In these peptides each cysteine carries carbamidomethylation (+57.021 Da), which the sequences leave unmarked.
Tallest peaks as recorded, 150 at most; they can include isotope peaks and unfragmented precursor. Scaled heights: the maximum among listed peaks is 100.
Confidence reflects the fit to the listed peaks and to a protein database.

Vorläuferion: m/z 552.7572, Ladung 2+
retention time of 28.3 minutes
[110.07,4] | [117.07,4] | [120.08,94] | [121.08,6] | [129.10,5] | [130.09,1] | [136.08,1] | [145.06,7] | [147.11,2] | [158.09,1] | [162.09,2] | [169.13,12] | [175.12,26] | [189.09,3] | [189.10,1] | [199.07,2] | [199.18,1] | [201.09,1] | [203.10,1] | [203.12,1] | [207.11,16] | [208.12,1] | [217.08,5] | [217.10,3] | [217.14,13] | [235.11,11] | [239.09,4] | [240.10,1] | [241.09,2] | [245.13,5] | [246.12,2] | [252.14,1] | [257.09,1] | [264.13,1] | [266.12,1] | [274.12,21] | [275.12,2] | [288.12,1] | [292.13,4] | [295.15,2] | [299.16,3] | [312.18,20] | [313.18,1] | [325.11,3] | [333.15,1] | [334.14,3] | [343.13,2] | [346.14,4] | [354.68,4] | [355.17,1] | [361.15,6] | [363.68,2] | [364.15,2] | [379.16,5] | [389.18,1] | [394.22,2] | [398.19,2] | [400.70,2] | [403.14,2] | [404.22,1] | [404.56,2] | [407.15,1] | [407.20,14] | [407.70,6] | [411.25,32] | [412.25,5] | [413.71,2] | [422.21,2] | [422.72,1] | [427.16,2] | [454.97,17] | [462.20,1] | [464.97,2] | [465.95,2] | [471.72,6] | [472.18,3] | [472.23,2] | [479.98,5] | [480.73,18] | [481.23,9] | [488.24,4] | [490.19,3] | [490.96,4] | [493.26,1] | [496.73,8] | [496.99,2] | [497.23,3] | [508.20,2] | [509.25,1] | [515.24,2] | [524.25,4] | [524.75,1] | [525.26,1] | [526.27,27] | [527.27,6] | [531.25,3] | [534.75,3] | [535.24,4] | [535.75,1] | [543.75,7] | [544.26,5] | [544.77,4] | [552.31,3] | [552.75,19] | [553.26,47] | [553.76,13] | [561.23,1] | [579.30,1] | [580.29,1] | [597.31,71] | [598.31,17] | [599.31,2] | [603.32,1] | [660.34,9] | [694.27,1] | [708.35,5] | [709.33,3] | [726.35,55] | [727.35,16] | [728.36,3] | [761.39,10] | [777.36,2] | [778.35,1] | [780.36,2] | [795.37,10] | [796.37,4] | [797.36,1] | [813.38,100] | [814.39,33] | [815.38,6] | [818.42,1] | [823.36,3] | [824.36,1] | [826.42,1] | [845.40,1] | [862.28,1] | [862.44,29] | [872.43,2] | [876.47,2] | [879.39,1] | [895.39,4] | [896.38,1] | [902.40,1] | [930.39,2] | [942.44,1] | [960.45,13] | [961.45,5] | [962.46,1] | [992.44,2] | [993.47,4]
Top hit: GSFSQ(+0.98)ADVHR
Estimated confidence: very high, 99%
Close rivals: none in contention
Mods: deamidation on Q5 | Calculated mass: 1103.4996 Da | Explained intensity: 72% | Bonds covered: 9 of 9 | From protein: Transcription factor p65 (RELA, Q04206) | Residues the ladder does not order: none
Explained peaks: 110.07 imm. H, 117.07 a2+, 120.08 imm. F, 121.08 imm. F M+1, 145.06 b2+, 158.09 y1-NH3+, 175.12 y1+, 189.09 SQ(+0.98)-CO internal, 199.07 SQ(+0.98)-H2O internal, 201.09 Q(+0.98)A internal, 207.11 SF-CO internal, 208.12 SF-CO internal M+1, 217.08 SQ(+0.98) internal, 217.10 SF-H2O internal, 235.11 SF internal, 264.13 a3+, 274.12 b3-H2O+, 275.12 b3-H2O+ M+1, 288.12 SQ(+0.98)A internal, 292.13 b3+, 295.15 y2-NH3+, 299.16 y5++, 312.18 y2+, 313.18 y2+ M+1, 346.14 FSQ(+0.98)-H2O internal, 354.68 y6-H2O++, 361.15 b4-H2O+, 363.68 y6++, 364.15 FSQ(+0.98) internal, 379.16 b4+, 394.22 y3-NH3+, 398.19 y7-H2O++, 403.14 SQ(+0.98)AD internal, 407.20 y7++, 407.70 y7++ M+1, 411.25 y3+, 412.25 y3+ M+1, 471.72 y8-H2O++, 472.23 y8-H2O++ M+1, 480.73 y8++, 481.23 y8++ M+1, 490.19 b5-H2O+, 508.20 b5+, 509.25 y4-NH3+, 515.24 y9-H2O++, 524.25 y9++, 524.75 y9++ M+1, 526.27 y4+, 527.27 y4+ M+1, 543.75 precursor-H2O++, 544.26 precursor-H2O++ M+1, 552.75 precursor++, 561.23 b6-H2O+, 579.30 y5-H2O+, 580.29 y5-NH3+, 597.31 y5+, 598.31 y5+ M+1, 599.31 y5+ M+2, 694.27 b7+, 708.35 y6-H2O+, 726.35 y6+, 727.35 y6+ M+1, 728.36 y6+ M+2, 795.37 y7-H2O+, 813.38 y7+, 814.39 y7+ M+1, 815.38 y7+ M+2, 902.40 a9+, 930.39 b9+, 942.44 y8-H2O+, 960.45 y8+, 961.45 y8+ M+1, 962.46 y8+ M+2

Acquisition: Sampled organism(s): Homo sapiens. Cleavage enzyme: trypsin. Fragmented using HCD.